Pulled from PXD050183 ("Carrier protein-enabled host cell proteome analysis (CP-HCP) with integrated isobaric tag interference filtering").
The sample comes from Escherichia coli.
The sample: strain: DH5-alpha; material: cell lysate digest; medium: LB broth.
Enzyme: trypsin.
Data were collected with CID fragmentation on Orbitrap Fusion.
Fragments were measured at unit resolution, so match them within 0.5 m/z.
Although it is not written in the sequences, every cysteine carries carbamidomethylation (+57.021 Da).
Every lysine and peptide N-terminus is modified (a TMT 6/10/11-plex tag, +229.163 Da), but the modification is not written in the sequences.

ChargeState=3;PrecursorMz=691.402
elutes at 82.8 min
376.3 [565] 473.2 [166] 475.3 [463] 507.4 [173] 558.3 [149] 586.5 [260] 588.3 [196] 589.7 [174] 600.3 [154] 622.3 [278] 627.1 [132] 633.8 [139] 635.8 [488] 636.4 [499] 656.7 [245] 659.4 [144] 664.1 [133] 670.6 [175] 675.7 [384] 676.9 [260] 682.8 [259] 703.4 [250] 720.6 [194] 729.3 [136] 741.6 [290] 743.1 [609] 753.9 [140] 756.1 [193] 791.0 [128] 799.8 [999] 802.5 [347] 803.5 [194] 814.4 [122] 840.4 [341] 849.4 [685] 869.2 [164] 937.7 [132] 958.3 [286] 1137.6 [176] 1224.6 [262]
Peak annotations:
- 376.3: y_1 +K
- 475.3: y_2 +V
- 588.3: y_3 +L
- 703.4: y_4 +D
- 802.5: y_5 +V
- 600.3: b_4
- 729.3: b_5 +E
- 507.4: b_7(2+) +HF
- 586.5: b_9(2+) +TG
- 635.8: b_10(2+) +V
- 743.1: b_12(2+) +VD
- 799.8: b_13(2+) +L
- 849.4: b_14(2+) +V
- 558.3: b_8(2+) or y_13(3+)
- 803.5: y_5+i
Sequences that fit:
1. IGAEEHFTGVVDLVK | 0.99
Calculated mass: 2071.1719 Da; Bond coverage: 9 of 14; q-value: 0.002; Source protein: Elongation factor G (fusA, P0A6N0); Residues: 173-187; Organism: Escherichia coli; Measured neutral mass: 2071.184 Da; Peptide ends: one end was not made by the enzyme; Residues whose order the peaks leave open: I1-E4, H6-F7, T8-G9